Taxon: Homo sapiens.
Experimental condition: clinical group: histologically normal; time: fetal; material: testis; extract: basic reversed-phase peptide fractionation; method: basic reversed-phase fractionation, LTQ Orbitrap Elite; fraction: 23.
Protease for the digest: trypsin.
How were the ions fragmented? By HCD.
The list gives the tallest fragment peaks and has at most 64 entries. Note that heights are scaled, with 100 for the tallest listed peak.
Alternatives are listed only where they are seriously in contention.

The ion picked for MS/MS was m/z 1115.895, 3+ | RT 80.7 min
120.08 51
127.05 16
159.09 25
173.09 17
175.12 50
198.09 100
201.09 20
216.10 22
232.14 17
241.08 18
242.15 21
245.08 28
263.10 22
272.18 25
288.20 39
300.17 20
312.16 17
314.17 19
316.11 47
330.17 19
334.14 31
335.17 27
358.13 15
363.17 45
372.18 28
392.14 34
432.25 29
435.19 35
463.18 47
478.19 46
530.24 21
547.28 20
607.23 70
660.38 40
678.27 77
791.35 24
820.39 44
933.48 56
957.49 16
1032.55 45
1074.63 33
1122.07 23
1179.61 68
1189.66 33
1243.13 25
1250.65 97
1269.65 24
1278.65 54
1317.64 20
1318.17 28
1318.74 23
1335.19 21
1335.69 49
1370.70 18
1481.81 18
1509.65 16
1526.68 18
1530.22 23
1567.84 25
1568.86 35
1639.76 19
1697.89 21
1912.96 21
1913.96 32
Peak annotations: y1 +R (175.12), y2 +L (288.20), y5 +MQL (660.38), y9 (1074.63), y10 +D (1189.66), y13 +SYK (1567.84), y16 +SEE (1912.96), b2 +(carb)-TA (216.10), b3 +F (363.17), b4 +D (478.19), b5 +E (607.23), b6 +A (678.27), b7 +I (791.35), b2-H2O (198.09), a3 (335.17), internal-LDT-H2O (312.16), internal-EAI (314.17), internal-DEA (316.11), internal-LDT (330.17), internal-AFD (334.14), internal-FDE (392.14), internal-AFDE (463.18), immonium F (120.08), y16 isotope (1913.96)
ID: (carb)-TAFDEAIAELDTLSEESYKDSTLIMQLLR
Estimated confidence: strong, 90%
Calculated mass: 3344.6334 Da
Matched intensity: 46%
Species: Homo sapiens